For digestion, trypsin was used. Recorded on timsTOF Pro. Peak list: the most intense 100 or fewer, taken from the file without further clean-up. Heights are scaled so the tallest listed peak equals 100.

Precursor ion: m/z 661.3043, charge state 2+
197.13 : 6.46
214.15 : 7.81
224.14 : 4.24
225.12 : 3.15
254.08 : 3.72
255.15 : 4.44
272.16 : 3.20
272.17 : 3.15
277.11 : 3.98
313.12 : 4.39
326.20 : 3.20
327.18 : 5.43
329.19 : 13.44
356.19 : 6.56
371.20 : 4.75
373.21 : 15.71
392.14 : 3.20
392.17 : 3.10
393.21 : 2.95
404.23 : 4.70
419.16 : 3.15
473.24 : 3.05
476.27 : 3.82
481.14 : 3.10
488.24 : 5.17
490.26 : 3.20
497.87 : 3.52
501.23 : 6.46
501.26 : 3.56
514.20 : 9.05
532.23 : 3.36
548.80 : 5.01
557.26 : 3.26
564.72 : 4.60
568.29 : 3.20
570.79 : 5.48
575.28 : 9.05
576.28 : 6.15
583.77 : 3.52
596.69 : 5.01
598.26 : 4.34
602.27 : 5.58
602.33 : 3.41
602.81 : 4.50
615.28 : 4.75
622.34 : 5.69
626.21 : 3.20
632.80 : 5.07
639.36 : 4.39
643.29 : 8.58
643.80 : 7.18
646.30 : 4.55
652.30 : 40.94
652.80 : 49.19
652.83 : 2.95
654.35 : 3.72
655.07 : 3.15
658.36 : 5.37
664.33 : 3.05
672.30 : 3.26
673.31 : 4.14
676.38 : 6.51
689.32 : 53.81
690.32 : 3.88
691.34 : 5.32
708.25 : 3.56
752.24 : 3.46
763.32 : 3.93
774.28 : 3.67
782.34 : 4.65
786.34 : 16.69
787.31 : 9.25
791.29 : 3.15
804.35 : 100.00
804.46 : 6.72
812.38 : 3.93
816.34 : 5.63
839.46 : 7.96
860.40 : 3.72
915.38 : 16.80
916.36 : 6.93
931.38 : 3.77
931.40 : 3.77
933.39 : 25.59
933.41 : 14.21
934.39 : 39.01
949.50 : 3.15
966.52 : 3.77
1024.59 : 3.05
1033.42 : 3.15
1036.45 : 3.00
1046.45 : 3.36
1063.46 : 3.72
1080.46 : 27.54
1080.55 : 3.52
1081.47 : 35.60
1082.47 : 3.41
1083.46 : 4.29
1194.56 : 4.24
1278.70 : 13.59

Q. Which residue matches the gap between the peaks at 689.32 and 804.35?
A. The gap amounts to 115.03; the matching residue is aspartate (D) at residue mass 115.03.

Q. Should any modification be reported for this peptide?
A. No, none.

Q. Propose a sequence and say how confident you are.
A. QLFEDNSDTPR [99%]

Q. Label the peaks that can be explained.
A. 272.17 y2 +PR, 373.21 y3 +T, 488.24 y4 +D, 575.28 y5 +S, 689.32 y6 +N, 804.35 y7 +D, 933.39 y8 +E, 1080.46 y9 +F, 356.19 y3-NH3, 557.26 y5-H2O, 672.30 y6-NH3, 786.34 y7-H2O, 787.31 y7-NH3, 915.38 y8-H2O, 916.36 y8-NH3, 532.23 y9-NH3++, 224.14 b2-H2O, 225.12 b2-NH3, 371.20 b3-H2O, 501.23 b4-NH3, 615.28 b5-H2O, 816.34 b7-H2O, 931.38 b8-H2O, 1033.42 b9-NH3, 214.15 a2, 652.30 precursor-H2O++, 652.80 precursor-NH3++, 392.14 internal FED, 576.28 y5 13C, 1081.47 y9 13C, 1082.47 y9 13C2

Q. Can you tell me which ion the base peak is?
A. The peak at m/z 804.35 is assigned to y7, which represents the last 7 residues (DNSDTPR), charge 1+.

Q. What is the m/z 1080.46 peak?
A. The signal at m/z 1080.46 corresponds to y9, namely the last 9 residues (FEDNSDTPR), charge 1+.

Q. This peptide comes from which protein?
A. Calcium-transporting ATPase 2 (pmc1, Q9HDW7), residues 621 to 631.